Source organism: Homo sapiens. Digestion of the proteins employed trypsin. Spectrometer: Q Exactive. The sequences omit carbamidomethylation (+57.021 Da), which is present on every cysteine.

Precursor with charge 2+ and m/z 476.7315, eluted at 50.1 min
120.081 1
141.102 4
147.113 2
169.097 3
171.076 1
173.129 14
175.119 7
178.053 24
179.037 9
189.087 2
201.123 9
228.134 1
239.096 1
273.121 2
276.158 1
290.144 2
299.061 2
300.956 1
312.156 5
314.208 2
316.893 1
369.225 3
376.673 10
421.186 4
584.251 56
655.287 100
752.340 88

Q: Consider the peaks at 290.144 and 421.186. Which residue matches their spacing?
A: The interval measures 131.042 and matches methionine (M), residue mass 131.040.

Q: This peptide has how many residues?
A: Number of residues: 8.

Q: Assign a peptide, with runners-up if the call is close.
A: SLPAYMDR (almost certain)

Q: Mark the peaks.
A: 175.12 y1, 290.14 y2, 421.19 y3, 584.25 y4, 655.29 y5, 752.34 y6, 376.67 y6^2+, 201.12 b2, 273.12 y2-NH3, 173.13 a2, 141.10 int PA-CO, 169.10 int PA